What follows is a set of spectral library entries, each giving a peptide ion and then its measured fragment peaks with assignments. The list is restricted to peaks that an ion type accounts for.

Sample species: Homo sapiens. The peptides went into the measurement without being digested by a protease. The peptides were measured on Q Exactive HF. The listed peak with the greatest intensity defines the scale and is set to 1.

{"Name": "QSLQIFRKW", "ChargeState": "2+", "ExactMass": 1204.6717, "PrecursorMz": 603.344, "mz_values": [84.05, 84.08, 86.10, 101.07, 120.08, 159.09, 173.13, 188.10, 198.09, 199.07, 201.12, 205.10, 216.10, 242.15, 285.20, 311.17, 312.16, 329.18, 333.19, 432.27, 439.23, 440.22, 457.24, 489.30, 545.36, 552.32, 636.36, 732.42, 749.45, 856.47, 860.48, 877.51, 984.56, 990.59, 1077.62, 1205.69], "intensity_values": [0.277, 0.137, 1.000, 0.339, 0.106, 0.196, 0.090, 0.101, 0.270, 0.075, 0.081, 0.098, 0.229, 0.171, 0.050, 0.195, 0.113, 0.282, 0.093, 0.113, 0.085, 0.280, 0.063, 0.212, 0.144, 0.046, 0.865, 0.046, 0.848, 0.072, 0.137, 0.752, 0.153, 0.569, 0.147, 0.168], "annotation": ["immonium Q-NH3", "immonium K-NH3", "immonium L/I", "a1", "immonium F", "immonium W", "int. SL-CO", "a2", "b2-H2O", "b2-NH3", "int. SL", "y1", "b2", "int. LQ", "int. RK", "b3-H2O", "b3-NH3", "b3", "y2", "int. FRK", "b4-H2O", "b4-NH3", "b4", "y3", "int. IFRK", "b5-H2O", "y4", "y5-NH3", "y5", "b7-NH3", "y6-NH3", "y6", "b8-NH3", "y7", "y8", "prec"]}
Estimated confidence: 0.99

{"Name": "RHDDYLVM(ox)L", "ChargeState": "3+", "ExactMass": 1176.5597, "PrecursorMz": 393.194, "mz_values": [86.10, 132.10, 136.08, 139.08, 294.17, 524.22, 687.29, 800.37, 899.44], "intensity_values": [1.000, 0.159, 0.072, 0.033, 0.043, 0.103, 0.416, 0.547, 0.082], "annotation": ["immonium L/I", "y1", "immonium Y", "b2-NH3 2+", "b2", "b4", "b5", "b6", "b7"]}
Estimated confidence: 0.99

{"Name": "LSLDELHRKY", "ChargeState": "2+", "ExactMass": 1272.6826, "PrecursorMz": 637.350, "mz_values": [110.07, 136.08, 173.13, 201.12, 310.18, 316.15, 466.28, 603.34, 628.84, 716.42, 845.46, 960.49, 1073.57, 1160.61, 1273.69], "intensity_values": [0.303, 0.188, 0.470, 0.381, 0.115, 0.091, 0.283, 0.481, 0.121, 0.172, 0.468, 0.860, 0.318, 0.298, 1.000], "annotation": ["immonium H", "immonium Y", "a2", "b2", "y2", "int. SLD", "y3", "y4", "prec-NH3 2+", "y5", "y6", "y7", "y8", "y9", "prec"]}
Estimated confidence: 0.99

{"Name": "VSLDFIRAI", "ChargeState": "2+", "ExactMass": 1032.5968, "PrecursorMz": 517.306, "mz_values": [72.08, 86.10, 120.08, 132.10, 159.11, 173.13, 187.11, 201.12, 229.12, 282.18, 359.24, 472.32, 619.39, 734.42, 847.50, 934.54], "intensity_values": [0.405, 1.000, 0.120, 0.075, 0.114, 0.065, 0.095, 0.049, 0.037, 0.044, 0.024, 0.026, 0.124, 0.226, 0.081, 0.117], "annotation": ["immonium V", "immonium L/I", "immonium F", "y1", "a2", "int. SL-CO", "b2", "int. SL", "int. LD", "b3-H2O", "y3", "y4", "y5", "y6", "y7", "y8"]}
Estimated confidence: 0.99

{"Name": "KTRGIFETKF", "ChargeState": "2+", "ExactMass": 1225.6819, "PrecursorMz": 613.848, "mz_values": [86.10, 102.06, 120.08, 166.09, 212.14, 230.15, 277.15, 294.18, 386.25, 395.23, 467.26, 522.30, 528.36, 556.36, 675.43, 703.43, 804.47, 815.44, 832.47, 905.52, 915.50, 933.52, 1061.61], "intensity_values": [0.214, 0.073, 0.236, 0.042, 0.099, 0.464, 0.041, 0.282, 0.049, 0.117, 0.050, 0.070, 0.079, 0.078, 0.038, 0.180, 0.077, 0.094, 1.000, 0.304, 0.689, 0.576, 0.263], "annotation": ["immonium L/I", "immonium E", "immonium F", "y1", "b2-H2O", "b2", "y2-NH3", "y2", "b3", "y3", "b8 2+", "b9-H2O 2+", "a5", "b5", "a6", "b6", "a7", "b7-NH3", "b7", "a8", "b8-H2O", "b8", "b9"]}
Estimated confidence: 0.99